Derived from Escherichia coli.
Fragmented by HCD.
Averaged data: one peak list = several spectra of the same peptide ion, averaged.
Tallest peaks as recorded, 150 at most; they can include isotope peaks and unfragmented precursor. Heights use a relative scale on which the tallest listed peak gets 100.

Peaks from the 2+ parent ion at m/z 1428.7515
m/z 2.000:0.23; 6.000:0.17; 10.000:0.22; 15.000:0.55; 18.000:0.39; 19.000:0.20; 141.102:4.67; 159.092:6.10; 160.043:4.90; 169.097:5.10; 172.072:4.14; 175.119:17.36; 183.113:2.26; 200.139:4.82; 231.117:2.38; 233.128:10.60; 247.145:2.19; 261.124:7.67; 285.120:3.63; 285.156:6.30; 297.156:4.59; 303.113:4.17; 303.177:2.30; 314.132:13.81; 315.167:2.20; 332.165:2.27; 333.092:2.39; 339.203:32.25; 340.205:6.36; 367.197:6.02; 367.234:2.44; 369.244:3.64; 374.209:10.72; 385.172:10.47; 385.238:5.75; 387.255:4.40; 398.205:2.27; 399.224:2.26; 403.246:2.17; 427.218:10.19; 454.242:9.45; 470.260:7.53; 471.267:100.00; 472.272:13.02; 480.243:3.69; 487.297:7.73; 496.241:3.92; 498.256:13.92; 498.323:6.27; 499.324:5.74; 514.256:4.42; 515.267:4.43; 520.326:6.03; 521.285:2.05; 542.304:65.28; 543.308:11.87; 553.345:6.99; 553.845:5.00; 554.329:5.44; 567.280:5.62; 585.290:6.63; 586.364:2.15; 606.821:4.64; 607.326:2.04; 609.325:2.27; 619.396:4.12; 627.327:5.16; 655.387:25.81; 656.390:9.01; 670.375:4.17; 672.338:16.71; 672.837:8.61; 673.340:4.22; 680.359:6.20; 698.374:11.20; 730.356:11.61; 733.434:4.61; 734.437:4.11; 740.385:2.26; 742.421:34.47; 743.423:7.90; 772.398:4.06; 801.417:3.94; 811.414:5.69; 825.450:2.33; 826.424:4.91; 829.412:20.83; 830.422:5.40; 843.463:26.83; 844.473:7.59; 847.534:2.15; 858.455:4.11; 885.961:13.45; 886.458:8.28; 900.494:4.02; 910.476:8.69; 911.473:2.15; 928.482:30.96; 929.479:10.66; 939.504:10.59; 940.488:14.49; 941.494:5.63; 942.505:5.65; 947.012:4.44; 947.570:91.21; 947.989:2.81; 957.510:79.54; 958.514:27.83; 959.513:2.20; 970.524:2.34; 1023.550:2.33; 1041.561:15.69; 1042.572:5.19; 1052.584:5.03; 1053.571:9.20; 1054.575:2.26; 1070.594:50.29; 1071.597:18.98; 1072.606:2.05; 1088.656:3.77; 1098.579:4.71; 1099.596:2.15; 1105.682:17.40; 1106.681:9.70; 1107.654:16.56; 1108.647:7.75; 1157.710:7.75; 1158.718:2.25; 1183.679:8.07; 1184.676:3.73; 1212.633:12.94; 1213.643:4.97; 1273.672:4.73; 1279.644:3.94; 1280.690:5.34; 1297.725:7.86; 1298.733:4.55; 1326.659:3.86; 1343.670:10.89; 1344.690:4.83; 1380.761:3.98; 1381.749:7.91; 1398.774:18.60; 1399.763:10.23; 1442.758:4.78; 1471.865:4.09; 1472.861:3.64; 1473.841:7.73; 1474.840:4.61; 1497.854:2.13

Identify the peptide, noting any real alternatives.
APTDLSLMVLGNM[Oxidation]VTNLINTSIAPAQR
Reliability: 99%

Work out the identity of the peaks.
y4 471.267, y9 957.510, y5 542.304, y10 1070.594, y7 742.421, b9 928.482, y9 isotope 958.514, y8 843.463, y6 655.387, b8 829.412, y10 isotope 1071.597, y13 1398.774, y1 175.119, b10 1041.561, y9-NH3 940.488, b5 498.256, internal PTD 314.132, y4 isotope 472.272, b12 1212.633, y5 isotope 543.308, b7 698.374, b9 isotope 929.479, y9-H2O 939.504, b4 385.172, y13 isotope 1399.763, internal PTDL 427.218, y4-NH3 454.242, y10-NH3 1053.571, y6 isotope 656.390, b9-H2O 910.476, y11 1183.679, y13-NH3 1381.749, y7 isotope 743.423, y12 1297.725, y8 isotope 844.473, a5 470.260, b6 585.290, internal LGN 285.156, b7-H2O 680.359, y9-NH3 2nd isotope 942.505, y9-NH3 isotope 941.494, b6-H2O 567.280, b8 isotope 830.422, y12-NH3 1280.690, b10 isotope 1042.572, internal PTDLSL 627.327, b2 169.097, y10-H2O 1052.584, b12 isotope 1213.643, b11 1098.579, a2 141.102, internal PAQ 297.156, y12 isotope 1298.733, internal PTDLS 514.256, a7 670.375, internal GN 172.072, a9 900.494, y13-H2O 1380.761, a8 801.417, y11 isotope 1184.676, b5-H2O 480.243, internal MV 231.117, y8-H2O 825.450, b10-H2O 1023.550, y2 303.177, internal SLM 332.165, y10-NH3 isotope 1054.575, internal VTN 315.167, y9 2nd isotope 959.513, b9-H2O isotope 911.473, b11 isotope 1099.596, y10 2nd isotope 1072.606